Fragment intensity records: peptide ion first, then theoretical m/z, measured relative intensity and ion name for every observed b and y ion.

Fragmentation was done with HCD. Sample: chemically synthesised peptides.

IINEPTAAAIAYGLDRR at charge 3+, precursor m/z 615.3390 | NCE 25
166.114[2] y2^2
227.175[15] b2
331.220[4] y2
341.218[6] b3
470.261[4] b4
639.352[2] y12^2
687.878[56] y13^2
752.399[13] y14^2
809.421[100] y15^2
810.436[21] b8
865.963[8] y16^2

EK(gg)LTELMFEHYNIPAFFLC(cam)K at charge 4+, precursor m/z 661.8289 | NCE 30
147.113[9] y1
243.140[6] b3^2
307.143[24] y2
357.686[4] y5^2
372.188[7] b2
420.228[23] y3
441.731[77] y7^2
485.272[7] b3
567.296[36] y4
644.317[3] b15^3
686.832[4] b10^2
714.364[49] y5
715.362[26] b5
768.364[9] b11^2
785.401[36] y6
825.385[59] b12^2
828.446[11] b6
843.411[4] y13^2
881.927[30] b13^2
882.454[100] y7
908.931[8] y14^2
959.487[5] b7
965.972[8] b15^2

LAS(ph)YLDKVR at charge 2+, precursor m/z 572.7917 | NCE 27
175.119[37] y1
185.128[45] b2
274.187[19] y2
315.700[5] y5^2
352.127[22] b3
397.232[22] y6^2
402.282[77] y3
480.731[48] y7^2
516.250[18] y8^2
517.309[80] y4
630.393[86] y5
743.301[10] b6
793.457[100] y6
960.455[35] y7
1031.492[4] y8

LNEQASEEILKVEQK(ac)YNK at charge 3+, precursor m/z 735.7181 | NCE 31
147.113[12] y1
228.134[52] b2
261.156[18] y2
357.177[28] b3
424.219[15] y3
539.798[9] y8^2
556.273[2] b5
594.325[10] y4
596.340[4] y9^2
652.882[12] y10^2
717.404[15] y11^2
722.383[14] y5
781.925[18] y12^2
825.441[68] y13^2
851.426[38] y6
860.959[100] y14^2
924.989[37] y15^2
950.494[45] y7
989.510[61] y16^2
1046.531[38] y17^2
1078.589[42] y8
1191.673[30] y9
1304.757[8] y10
1433.800[3] y11
1649.875[6] y13

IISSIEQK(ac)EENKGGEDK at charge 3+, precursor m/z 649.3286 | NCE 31
147.113[4] y1
227.175[17] b2
262.140[8] y2
314.207[2] b3
401.239[1] b4
448.204[3] y4
505.225[10] y5
588.281[3] y10^2
633.320[4] y6
652.310[6] y11^2
716.831[16] y12^2
747.363[6] y7
773.373[13] y13^2
816.889[13] y14^2
860.405[100] y15^2
876.406[7] y8
916.947[12] y16^2
1005.448[12] y9
1175.554[9] y10
1303.612[4] y11
1432.655[4] y12

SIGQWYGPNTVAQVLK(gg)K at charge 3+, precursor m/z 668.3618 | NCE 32
147.113[7] y1
201.123[49] b2
258.145[8] b3
365.235[2] y5^2
386.203[16] b4
389.251[60] y2
400.753[3] y6^2
502.335[54] y3
572.283[16] b5
601.403[44] y4
606.359[10] y10^2
634.870[12] y11^2
716.401[9] y12^2
729.462[26] y5
735.346[10] b6
792.367[7] b7
800.499[100] y6
809.441[9] y13^2
873.470[2] y14^2
899.567[18] y7
901.981[3] y15^2
1000.615[7] y8
1003.463[5] b9
1104.511[9] b10
1114.658[3] y9
1203.579[2] b11
1211.711[9] y10
1268.732[17] y11
1431.795[6] y12

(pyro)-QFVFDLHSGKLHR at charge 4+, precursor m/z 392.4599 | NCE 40
156.593[4] y2^2
175.119[52] y1
204.131[2] y5^3
213.135[3] y3^2
233.142[2] y6^3
259.108[4] b2
278.828[7] y7^3
305.693[3] y5^2
312.178[28] y2
349.209[12] y6^2
417.738[43] y7^2
425.262[27] y3
474.280[7] y8^2
531.794[12] y9^2
553.357[5] y4
605.328[3] y10^2
610.378[37] y5
697.410[100] y6
834.469[16] y7

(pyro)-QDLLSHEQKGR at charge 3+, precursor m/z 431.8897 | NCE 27
227.066[2] b2
232.140[3] y2
244.651[2] y4^2
309.172[1] y5^2
340.150[5] b3
360.235[3] y3
377.701[20] y6^2
421.217[100] y7^2
453.234[1] b4
477.759[45] y8^2
488.294[4] y4
534.301[7] y9^2
591.815[1] y10^2
617.337[9] y5
806.368[2] b7

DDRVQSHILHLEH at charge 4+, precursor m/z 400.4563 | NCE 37
156.077[100] y1
179.092[4] y4^3
194.085[4] b3^2
231.061[3] b2
268.135[9] y4^2
285.119[19] y2
300.168[6] y7^3
324.677[4] y5^2
387.162[41] b3
398.203[23] y3
419.694[10] b7^2
449.748[4] y7^2
476.236[2] b8^2
486.231[11] b4
535.262[13] y4
614.289[5] b5
648.346[9] y5
701.321[5] b6
761.430[3] y6
838.380[6] b7